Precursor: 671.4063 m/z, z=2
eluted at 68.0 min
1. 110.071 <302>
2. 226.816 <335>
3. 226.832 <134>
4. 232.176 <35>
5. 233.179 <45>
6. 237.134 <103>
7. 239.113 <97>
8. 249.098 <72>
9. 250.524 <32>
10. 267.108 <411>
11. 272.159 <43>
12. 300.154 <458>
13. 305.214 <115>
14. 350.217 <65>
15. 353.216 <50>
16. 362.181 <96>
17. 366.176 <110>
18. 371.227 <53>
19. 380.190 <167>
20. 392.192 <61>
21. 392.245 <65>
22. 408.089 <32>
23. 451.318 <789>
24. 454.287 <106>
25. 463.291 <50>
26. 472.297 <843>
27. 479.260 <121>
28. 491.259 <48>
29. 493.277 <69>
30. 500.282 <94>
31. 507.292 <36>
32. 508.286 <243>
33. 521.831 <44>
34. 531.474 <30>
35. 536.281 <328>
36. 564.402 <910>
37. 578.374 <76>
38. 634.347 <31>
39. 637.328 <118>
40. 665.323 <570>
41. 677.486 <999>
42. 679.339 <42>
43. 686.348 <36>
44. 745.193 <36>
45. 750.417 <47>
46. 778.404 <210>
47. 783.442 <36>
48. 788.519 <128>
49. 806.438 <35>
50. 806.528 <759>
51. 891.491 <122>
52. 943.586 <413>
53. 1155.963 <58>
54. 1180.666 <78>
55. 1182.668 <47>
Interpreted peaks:
y3	677.486
y2	564.402
y5++	472.297
y1	451.318
y4	806.528
b6	665.323
b3	300.154
y5	943.586
int(HE)	267.108
b5	536.281
immonium H	110.071
a5	508.286
b7	778.404
int(HEI)	380.190
y4-H2O	788.519
b8	891.491
int(LVHE)	479.260
a6	637.328
intact tag	305.214
int(VHE)	366.176
int(VH)	237.134
int(HE-CO)	239.113
int(HEI-H2O)	362.181
y7++	578.374
int(HE-H2O)	249.098
int(HEIL)	493.277
int(LVH)	350.217
y5-H2O++	463.291
a7	750.417
y6++	521.831
a3	272.159
Best hit: ADLVHEILK(+304.21)
Chance of being right: 99%
Elemental formula: C55[13C]7H105N13[15N]2O17 | Error: -0.6 ppm | Bonds covered: 7 of 8 | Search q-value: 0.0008 | Observed mass: 1340.798 Da | Residues the ladder does not order: A1-D2

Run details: Cleavage enzyme: trypsin. Mass spectrometer: Orbitrap Fusion Lumos.